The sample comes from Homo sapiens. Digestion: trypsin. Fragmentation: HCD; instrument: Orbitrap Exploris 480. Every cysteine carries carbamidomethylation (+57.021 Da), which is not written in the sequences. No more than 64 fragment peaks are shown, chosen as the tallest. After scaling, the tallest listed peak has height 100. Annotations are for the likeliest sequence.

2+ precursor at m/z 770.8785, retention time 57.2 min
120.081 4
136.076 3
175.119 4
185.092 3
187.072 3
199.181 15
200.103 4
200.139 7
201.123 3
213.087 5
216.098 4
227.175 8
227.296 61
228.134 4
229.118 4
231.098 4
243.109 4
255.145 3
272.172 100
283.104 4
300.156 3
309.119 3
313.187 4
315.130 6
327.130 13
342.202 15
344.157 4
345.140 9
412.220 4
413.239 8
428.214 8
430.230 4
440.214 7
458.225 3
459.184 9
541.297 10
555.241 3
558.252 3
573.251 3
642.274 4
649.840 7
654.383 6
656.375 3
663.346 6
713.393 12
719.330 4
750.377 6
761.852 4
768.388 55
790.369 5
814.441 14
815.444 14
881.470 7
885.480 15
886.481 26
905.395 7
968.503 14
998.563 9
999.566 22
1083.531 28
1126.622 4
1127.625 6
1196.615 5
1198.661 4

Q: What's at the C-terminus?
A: S, serine.

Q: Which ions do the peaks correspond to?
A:
- y2 +HS, 243.109
- y3 +T, 344.157
- y4 +D, 459.184
- y5 +V, 558.252
- y7 +PL, 768.388
- y8 +L, 881.470
- y9 +S, 968.503
- y10 +D, 1083.531
- y11 +L, 1196.615
- b2 +ET, 231.098
- b3 +N, 345.140
- b4 +L, 458.225
- b5 +D, 573.251
- y7-H2O, 750.377
- b2-H2O, 213.087
- b3-H2O, 327.130
- b4-H2O, 440.214
- b5-H2O, 555.241
- b6-H2O, 642.274
- a4, 430.230
- internal PLVDTH, 663.346

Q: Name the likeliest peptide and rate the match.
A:
  ETNLDSLPLVDTHS - very high, 99%

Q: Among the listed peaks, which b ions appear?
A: b2, b3, b4 and b5.

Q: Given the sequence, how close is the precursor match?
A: Theoretical m/z = 770.8781, thus error = +0.5 ppm.

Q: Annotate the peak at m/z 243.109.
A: The m/z 243.109 peak is y2, meaning the last 2 residues (HS), charge 1+.